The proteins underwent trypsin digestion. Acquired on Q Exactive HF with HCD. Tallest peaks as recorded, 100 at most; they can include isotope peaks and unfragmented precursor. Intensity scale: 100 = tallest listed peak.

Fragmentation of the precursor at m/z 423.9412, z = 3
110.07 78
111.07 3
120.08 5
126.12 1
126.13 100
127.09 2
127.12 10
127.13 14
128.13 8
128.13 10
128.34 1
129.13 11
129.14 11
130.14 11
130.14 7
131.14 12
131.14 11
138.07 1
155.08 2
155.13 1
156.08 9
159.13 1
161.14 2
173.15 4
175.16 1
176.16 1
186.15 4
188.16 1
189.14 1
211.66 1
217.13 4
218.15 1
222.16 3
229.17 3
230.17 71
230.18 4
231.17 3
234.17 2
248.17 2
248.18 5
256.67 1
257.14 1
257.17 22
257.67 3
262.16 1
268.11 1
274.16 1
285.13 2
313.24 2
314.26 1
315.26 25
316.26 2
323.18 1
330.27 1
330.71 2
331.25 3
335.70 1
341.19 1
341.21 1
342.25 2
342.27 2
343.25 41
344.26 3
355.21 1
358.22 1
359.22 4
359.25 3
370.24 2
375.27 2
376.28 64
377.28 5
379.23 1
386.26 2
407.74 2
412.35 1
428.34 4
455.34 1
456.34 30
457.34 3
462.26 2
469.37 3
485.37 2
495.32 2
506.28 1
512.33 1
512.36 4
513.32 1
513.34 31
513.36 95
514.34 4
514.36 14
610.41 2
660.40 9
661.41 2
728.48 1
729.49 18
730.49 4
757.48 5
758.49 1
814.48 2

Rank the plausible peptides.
{"[TMT6plex]-ILGPFHK[TMT6plex]": "99%"}

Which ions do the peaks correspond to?
110.07 imm. H; 111.07 imm. H isotope; 120.08 imm. F; 126.12 tag reporter; 126.13 tag reporter; 127.09 GP-CO internal; 127.12 tag reporter; 127.13 tag reporter; 128.13 tag reporter; 128.13 tag reporter; 129.13 tag reporter; 129.14 tag reporter; 130.14 tag reporter; 130.14 tag reporter; 131.14 tag reporter; 131.14 tag reporter; 155.08 GP internal; 230.17 cleaved tag; 231.17 cleaved tag isotope; 257.14 FH-CO internal; 257.17 y2²⁺; 257.67 y2²⁺ isotope; 285.13 FH internal; 315.26 a1; 316.26 a1 isotope; 330.71 y3²⁺; 343.25 b1; 344.26 b1 isotope; 359.25 y1-NH3; 376.28 y1; 377.28 y1 isotope; 379.23 y4²⁺; 407.74 y5²⁺; 428.34 a2; 456.34 b2; 457.34 b2 isotope; 485.37 a3; 495.32 y2-H2O; 513.34 y2; 513.36 b3; 514.34 y2 isotope; 514.36 b3 isotope; 610.41 b4; 660.40 y3; 661.41 y3 isotope; 729.49 a5; 730.49 a5 isotope; 757.48 b5; 758.49 b5 isotope; 814.48 y5

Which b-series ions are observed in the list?
b1, b2, b3, b4 and b5.

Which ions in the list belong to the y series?
y1, y2, y3, y4 and y5.

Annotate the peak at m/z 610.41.
The ion observed at m/z 610.41 is b4. It represents the first 4 residues (ILGP), charge 1+.